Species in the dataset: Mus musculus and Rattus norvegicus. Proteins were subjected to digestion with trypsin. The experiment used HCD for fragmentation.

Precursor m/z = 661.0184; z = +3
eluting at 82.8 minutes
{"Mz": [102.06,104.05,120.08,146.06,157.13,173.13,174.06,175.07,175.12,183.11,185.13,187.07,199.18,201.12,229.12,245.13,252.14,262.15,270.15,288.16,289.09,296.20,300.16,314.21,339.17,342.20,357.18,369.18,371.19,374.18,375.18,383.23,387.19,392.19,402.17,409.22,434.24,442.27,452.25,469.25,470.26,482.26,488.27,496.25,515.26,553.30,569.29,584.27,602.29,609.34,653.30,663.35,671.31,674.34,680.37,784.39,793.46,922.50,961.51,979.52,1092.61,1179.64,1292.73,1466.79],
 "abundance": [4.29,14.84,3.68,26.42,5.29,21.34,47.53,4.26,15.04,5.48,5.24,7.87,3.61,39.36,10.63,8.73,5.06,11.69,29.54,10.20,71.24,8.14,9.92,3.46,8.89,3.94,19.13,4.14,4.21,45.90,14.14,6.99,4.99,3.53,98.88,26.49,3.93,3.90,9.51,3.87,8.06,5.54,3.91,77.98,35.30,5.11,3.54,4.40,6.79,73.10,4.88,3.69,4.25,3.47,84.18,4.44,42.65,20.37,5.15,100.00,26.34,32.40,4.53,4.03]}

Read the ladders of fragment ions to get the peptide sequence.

Precursor m/z 661.0184, charge 3+, neutral mass 1980.033 Da.

The y series goes from the C-terminus, and its starting value is water plus a proton (19.018):
y1 175.12: +156.10 = R
y2 262.15: +87.03 = S
y3 409.22: +147.07 = F
y4 496.25: +87.03 = S
y5 609.34: +113.09 = L/I
y6 680.37: +71.03 = A
y7 793.46: +113.09 = L/I
y8 922.50: +129.04 = E
y9 979.52: +57.02 = G
y10 1092.61: +113.09 = L/I
y11 1179.64: +87.03 = S
y12 1292.73: +113.09 = L/I
y14 1466.79: +174.06 = maybe S + S
Final y -> MH+: 514.25 = an unread stretch

Beginning at a proton (1.007), read the b ions from the N-terminus:
b1 174.06: +173.05 = M with the terminal +42.01
b2 289.09: +115.03 = D
b3 402.17: +113.08 = L/I
b4 515.26: +113.09 = L/I
b5 602.29: +87.03 = S

Across the two ladders, b 602.29 to the complement of y 1292.73: 87.03 = S

Answer: the peptide is [Acetyl]-MDLISSLSLGELALSFSR, with calculated mass 1980.024 Da. The steps do not tell L from I, so the letters chosen there are not shown by the ladders.

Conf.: 0.99
Assigned peaks:
ion	m/z
immonium E	102.06
immonium M	104.05
immonium F	120.08
a1	146.06
int(LA-CO)	157.13
int(IS-CO)	173.13
b1	174.06
y1	175.12
int(IS-H2O)	183.11
int(LA)	185.13
int(GE)	187.07
int(IS)	201.12
int(DL)	229.12
y2-NH3	245.13
y2	262.15
int(ISS-H2O)	270.15
int(ISS)	288.16
b2	289.09
int(LIS-H2O)	296.20
int(LGE)	300.16
int(LIS)	314.21
int(DLI)	342.20
int(GELA)	371.19
a3	374.18
int(SLGE)	387.19
y3-NH3	392.19
b3	402.17
y3	409.22
y4	496.25
b4	515.26
b5-H2O	584.27
b5	602.29
y5	609.34
y6-NH3	663.35
b6-H2O	671.31
y6	680.37
b7-H2O	784.39
y7	793.46
y8	922.50
y9-H2O	961.51
y9	979.52
y10	1092.61
y11	1179.64
y12	1292.73
y14	1466.79